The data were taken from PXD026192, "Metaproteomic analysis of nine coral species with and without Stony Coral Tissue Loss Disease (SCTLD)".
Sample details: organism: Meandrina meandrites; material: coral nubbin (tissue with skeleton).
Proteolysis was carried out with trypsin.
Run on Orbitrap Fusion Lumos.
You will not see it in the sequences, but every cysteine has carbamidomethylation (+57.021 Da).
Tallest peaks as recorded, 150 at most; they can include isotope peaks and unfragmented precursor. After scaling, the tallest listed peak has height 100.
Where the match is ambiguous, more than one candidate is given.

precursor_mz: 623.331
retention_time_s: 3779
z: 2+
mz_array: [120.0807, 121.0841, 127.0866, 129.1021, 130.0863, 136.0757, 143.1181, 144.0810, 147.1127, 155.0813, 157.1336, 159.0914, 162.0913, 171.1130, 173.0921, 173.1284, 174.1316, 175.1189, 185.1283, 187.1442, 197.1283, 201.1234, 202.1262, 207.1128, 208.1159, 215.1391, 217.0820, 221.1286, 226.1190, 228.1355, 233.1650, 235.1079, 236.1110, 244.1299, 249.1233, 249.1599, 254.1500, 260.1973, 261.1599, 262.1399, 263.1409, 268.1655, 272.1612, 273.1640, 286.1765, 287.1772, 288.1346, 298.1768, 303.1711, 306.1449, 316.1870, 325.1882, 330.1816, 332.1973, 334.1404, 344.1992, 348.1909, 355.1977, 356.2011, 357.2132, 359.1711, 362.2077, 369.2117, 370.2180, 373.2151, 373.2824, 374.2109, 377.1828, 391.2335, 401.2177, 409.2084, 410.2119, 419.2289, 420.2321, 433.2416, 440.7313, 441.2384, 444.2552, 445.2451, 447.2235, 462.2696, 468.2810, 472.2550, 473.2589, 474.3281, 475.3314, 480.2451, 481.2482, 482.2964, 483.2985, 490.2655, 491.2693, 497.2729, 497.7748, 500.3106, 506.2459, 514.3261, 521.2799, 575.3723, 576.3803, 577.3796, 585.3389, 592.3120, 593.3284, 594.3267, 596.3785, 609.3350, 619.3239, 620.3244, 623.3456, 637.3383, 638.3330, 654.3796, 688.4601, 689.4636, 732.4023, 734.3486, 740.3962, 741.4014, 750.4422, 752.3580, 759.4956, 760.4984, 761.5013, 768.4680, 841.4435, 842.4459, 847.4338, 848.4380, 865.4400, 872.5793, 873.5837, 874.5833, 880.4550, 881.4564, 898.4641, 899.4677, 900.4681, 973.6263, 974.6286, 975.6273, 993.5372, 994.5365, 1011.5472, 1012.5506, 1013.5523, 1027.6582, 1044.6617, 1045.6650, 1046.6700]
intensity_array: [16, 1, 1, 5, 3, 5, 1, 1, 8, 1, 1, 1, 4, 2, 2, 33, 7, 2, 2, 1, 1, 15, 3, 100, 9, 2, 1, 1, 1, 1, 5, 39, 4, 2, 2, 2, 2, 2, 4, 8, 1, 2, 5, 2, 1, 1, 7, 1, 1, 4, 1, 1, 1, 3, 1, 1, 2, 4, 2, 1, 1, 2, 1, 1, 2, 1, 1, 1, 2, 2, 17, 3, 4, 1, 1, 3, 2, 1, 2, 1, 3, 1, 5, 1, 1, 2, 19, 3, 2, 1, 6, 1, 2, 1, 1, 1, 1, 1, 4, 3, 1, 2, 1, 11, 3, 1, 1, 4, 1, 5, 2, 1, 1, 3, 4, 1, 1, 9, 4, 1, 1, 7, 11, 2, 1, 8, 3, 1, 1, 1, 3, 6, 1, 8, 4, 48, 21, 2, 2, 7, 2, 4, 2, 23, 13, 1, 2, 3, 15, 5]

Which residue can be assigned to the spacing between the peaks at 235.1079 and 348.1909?
Observed difference: 113.0830. Matching residue: leucine or isoleucine (L/I). Residue mass: 113.0841.

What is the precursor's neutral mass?
In daltons, 1244.647, from (m/z − 1.00728) × 2.

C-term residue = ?
K, lysine.

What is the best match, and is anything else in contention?
SFIGTFLAFDK (0.99)

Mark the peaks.
120.0807 (immonium F) | 121.0841 (immonium F M+1) | 129.1021 (y1-H2O) | 130.0863 (y1-NH3) | 143.1181 (int IG-CO) | 147.1127 (y1) | 157.1336 (int LA-CO) | 171.1130 (int IG) | 185.1283 (int LA) | 207.1128 (a2) | 208.1159 (a2 M+1) | 221.1286 (int TF-CO) | 233.1650 (int FI-CO) | 235.1079 (b2) | 236.1110 (b2 M+1) | 244.1299 (y2-H2O) | 249.1233 (int TF) | 261.1599 (int FI) | 262.1399 (y2) | 263.1409 (y2 M+1) | 288.1346 (int GTF-H2O) | 306.1449 (int GTF) | 330.1816 (b3-H2O) | 332.1973 (int FLA) | 334.1404 (int AFD) | 344.1992 (int TFL-H2O) | 348.1909 (b3) | 362.2077 (int TFL) | 409.2084 (y3) | 410.2119 (y3 M+1) | 419.2289 (int FIGT) | 420.2321 (int FIGT M+1) | 433.2416 (int TFLA) | 440.7313 (y8-H2O^2+) | 447.2235 (int LAFD) | 480.2451 (y4) | 481.2482 (y4 M+1) | 497.2729 (y9-H2O^2+) | 497.7748 (y9-H2O^2+ M+1) | 593.3284 (y5) | 594.3267 (y5 M+1) | 740.3962 (y6) | 741.4014 (y6 M+1) | 841.4435 (y7) | 842.4459 (y7 M+1) | 880.4550 (y8-H2O) | 881.4564 (y8-H2O M+1) | 898.4641 (y8) | 899.4677 (y8 M+1) | 900.4681 (y8 M+2) | 993.5372 (y9-H2O) | 994.5365 (y9-H2O M+1) | 1011.5472 (y9) | 1012.5506 (y9 M+1) | 1013.5523 (y9 M+2)
Likely interfering peptide: SIATLAITTLLK, charge 2, m/z 622.90; its peaks: 201.1234 (b2) | 260.1973 (y2) | 272.1612 (b3) | 373.2824 (y3) | 474.3281 (y4) | 575.3723 (y5) | 688.4601 (y6) | 759.4956 (y7) | 872.5793 (y8) | 973.6263 (y9) | 1044.6617 (y10)